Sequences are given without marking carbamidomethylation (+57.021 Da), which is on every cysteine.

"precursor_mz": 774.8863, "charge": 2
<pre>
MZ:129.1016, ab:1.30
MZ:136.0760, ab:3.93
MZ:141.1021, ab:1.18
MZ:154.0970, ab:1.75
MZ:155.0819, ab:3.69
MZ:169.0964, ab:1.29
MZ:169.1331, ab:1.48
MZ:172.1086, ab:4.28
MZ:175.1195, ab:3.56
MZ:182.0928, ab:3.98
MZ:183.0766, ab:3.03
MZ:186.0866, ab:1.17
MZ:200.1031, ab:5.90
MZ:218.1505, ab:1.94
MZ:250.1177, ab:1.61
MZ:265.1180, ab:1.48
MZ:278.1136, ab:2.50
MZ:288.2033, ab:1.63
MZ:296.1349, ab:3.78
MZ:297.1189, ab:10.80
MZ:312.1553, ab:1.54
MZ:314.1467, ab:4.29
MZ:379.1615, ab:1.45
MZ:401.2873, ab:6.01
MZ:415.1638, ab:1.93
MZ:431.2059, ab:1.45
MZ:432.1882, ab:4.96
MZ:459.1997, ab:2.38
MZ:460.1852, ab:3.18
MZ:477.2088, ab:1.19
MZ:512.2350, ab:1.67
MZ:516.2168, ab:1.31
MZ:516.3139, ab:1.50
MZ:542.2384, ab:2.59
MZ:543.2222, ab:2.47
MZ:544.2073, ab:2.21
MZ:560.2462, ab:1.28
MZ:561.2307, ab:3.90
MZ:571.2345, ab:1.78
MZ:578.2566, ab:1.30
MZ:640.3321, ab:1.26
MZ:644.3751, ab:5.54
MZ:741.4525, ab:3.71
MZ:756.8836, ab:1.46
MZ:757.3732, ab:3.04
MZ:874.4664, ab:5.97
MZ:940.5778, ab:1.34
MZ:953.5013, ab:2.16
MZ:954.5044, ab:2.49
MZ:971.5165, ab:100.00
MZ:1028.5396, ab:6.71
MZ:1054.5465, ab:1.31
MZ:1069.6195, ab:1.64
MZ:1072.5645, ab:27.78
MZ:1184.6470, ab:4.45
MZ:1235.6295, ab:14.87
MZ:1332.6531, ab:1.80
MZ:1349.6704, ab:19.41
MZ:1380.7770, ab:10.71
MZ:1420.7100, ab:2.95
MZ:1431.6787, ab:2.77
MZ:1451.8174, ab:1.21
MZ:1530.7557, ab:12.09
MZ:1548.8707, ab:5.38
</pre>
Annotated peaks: 971.5165 -> y8, 1072.5645 -> y9, 1349.6704 -> y11, 1235.6295 -> y10, 297.1189 -> b3-NH3, 401.2873 -> y3, 874.4664 -> y7, 200.1031 -> b2, 644.3751 -> y5, 314.1467 -> b3, 172.1086 -> a2, 182.0928 -> b2-H2O, 136.0760 -> Y immonium, 561.2307 -> b5-NH3, 296.1349 -> b3-H2O, 175.1195 -> y1, 460.1852 -> b4-NH3, 183.0766 -> b2-NH3, 1420.7100 -> y12, 278.1136 -> internal NY, 954.5044 -> y8-H2O iso1, 459.1997 -> b4-H2O, 953.5013 -> y8-H2O, 1332.6531 -> y11-NH3, 571.2345 -> internal PTEQD, 288.2033 -> y2, 250.1177 -> internal NY-CO, 516.3139 -> y4, 265.1180 -> internal YT, 379.1615 -> internal NYT, 1054.5465 -> y9-H2O, 578.2566 -> b5, 560.2462 -> b5-H2O, 477.2088 -> b4, 186.0866 -> internal AN
Shortlist:
1) QANYTPTEQDILR (99%)
Elemental formula: C66H105N19O24 | Calculated monoisotopic mass: 1547.7580 Da | Error: +0.0 ppm | Intensity explained: 75% | Bond coverage: 11 of 12 | From protein: Guanine nucleotide-binding protein G(s) subunit alpha (LOC113494278, A0A7E5VJ79) | Observed mass: 1547.758 Da

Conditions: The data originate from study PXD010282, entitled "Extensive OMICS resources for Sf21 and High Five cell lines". Species listed for the study: Spodoptera frugiperda and Trichoplusia ni. Sample conditions: strain: High Five; material: cells; extract: tryptic peptides, high pH reversed-phase prefractionated; method: MaxQuant Andromeda peak list, HCD FTMS. Digestion protease: trypsin. Fragment m/z values are singly charged equivalents where a charge could be assigned, and as recorded otherwise.